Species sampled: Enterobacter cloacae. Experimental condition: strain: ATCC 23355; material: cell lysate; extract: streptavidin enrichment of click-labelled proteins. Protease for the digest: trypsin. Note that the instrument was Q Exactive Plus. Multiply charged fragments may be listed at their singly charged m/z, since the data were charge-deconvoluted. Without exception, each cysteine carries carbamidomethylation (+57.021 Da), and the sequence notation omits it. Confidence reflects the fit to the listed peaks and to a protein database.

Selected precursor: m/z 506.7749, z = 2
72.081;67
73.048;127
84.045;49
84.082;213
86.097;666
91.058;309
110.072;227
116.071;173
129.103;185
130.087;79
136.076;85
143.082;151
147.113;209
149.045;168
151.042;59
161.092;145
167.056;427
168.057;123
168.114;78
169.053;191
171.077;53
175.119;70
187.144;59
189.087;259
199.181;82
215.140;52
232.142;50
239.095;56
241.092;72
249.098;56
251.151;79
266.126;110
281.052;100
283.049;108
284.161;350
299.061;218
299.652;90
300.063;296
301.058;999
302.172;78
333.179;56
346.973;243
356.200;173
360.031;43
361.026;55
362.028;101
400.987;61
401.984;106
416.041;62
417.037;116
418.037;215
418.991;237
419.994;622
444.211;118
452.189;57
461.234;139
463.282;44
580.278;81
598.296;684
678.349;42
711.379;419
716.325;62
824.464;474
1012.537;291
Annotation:
147.113 y1
333.179 y3
461.234 y4
598.296 y5
299.652 y5++
711.379 y6
824.464 y7
189.087 b2
302.172 b3
129.103 y1-H2O
130.087 y1-NH3
444.211 y4-NH3
171.077 b2-H2O
284.161 b3-H2O
161.092 a2
452.189 int. HQGE
84.045 Imm-E-H2O
84.082 Imm-K-NH3
86.097 Imm-L/I
110.072 Imm-H
Possible sequences:
#1 STLIHQGEK - 99%
Mass error: +0.3 ppm | Matched intensity: 40% | Backbone bonds with an ion: 6 of 8 | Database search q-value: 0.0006 | Source protein: Catabolite activator protein (crp, A0A094XFJ0) | Location: 28-36 | Taxon: Enterobacter cloacae | Residues whose order the peaks leave open: S1-T2, G7-E8